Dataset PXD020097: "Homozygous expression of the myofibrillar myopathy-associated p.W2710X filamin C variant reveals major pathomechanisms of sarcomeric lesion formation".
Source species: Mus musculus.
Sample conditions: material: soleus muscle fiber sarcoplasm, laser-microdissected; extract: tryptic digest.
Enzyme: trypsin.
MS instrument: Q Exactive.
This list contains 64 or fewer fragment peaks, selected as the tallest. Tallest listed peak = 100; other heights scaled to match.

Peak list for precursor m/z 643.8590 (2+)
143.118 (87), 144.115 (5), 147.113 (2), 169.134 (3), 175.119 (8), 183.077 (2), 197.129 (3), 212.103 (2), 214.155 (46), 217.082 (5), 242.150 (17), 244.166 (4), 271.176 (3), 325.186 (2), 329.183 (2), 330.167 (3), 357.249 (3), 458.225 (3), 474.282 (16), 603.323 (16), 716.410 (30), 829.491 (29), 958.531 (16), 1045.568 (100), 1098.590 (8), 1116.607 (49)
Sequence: (cam)-LASELLEWIR
Reliability: leaning
Other possibilities: none found
Measured neutral mass: 1285.703 Da
Assignments:
mz,ion
1045.57,y8
143.12,a1
1116.61,y9
214.16,a2
716.41,y5
829.49,y6
242.15,b2
603.32,y4
958.53,y7
474.28,y3
175.12,y1
1098.59,y9-H2O
217.08,int. SE
271.18,y2-NH3
330.17,int. SEL
458.23,b4
329.18,b3